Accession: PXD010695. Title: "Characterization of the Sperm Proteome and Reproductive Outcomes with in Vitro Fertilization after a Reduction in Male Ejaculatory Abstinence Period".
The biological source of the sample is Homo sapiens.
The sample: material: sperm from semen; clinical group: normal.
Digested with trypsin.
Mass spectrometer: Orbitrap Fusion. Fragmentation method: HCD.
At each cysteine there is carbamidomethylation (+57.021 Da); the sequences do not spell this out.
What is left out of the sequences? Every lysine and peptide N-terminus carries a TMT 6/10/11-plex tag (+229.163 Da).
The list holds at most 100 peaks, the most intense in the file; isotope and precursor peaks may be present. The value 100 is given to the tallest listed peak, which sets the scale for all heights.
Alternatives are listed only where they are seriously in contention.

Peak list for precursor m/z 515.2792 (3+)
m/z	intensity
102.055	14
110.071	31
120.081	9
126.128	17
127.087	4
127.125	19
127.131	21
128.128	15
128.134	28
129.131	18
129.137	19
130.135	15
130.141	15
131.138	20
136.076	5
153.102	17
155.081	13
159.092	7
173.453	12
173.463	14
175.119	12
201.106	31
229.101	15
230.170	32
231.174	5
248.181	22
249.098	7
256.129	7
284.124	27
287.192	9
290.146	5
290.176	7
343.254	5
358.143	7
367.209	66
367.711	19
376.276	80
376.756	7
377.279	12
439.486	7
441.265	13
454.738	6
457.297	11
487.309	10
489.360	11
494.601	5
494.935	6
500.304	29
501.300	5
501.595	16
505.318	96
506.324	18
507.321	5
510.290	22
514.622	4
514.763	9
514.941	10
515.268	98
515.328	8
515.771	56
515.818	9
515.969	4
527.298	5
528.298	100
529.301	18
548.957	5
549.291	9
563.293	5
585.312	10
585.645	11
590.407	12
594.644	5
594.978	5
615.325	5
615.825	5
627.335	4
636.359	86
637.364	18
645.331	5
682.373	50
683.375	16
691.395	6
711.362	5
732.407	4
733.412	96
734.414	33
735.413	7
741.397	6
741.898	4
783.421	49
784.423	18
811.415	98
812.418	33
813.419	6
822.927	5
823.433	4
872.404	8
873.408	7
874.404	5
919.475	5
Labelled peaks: y1 376.276, y2 505.318, y3 636.359, y4 733.412, y4^2 367.209, y6 919.475, b1 287.192, b3 441.265, b4 528.298, b6 682.373, b7 811.415, y2-18 487.309, b4-18 510.290, a4 500.304, a7 783.421, int PG-28 127.087, int PG 155.081, int PM-28 201.106, int PM 229.101, int PGE 284.124, int EPM 358.143, imm(E) 102.055, intact tag 230.170, reporter 126.128, reporter 127.125, reporter 127.131, reporter 128.128, reporter 128.134, reporter 129.131, reporter 129.137, reporter 130.135, reporter 130.141, reporter 131.138, intact tag isotope 231.174, y4^2 isotope 367.711, y1 isotope 377.279, y2 isotope 506.324, b4 isotope 529.301, y3 isotope 637.364, b6 isotope 683.375, y4 isotope 734.414, y4 2nd isotope 735.413, a7 isotope 784.423, b7 isotope 812.418, b7 2nd isotope 813.419
ID: GPGSPGEPMEK (prob. 99%)
Precursor error: +2.6 ppm
Cleavages seen: 9 of 10
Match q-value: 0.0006
Protein: Serine/threonine kinase-like domain-containing protein STKLD1 (STKLD1, Q8NE28)
Position in protein: 17-27
Organism: Homo sapiens
Measured neutral mass: 1542.816 Da
Order not fixed by the main ion series: P2-G3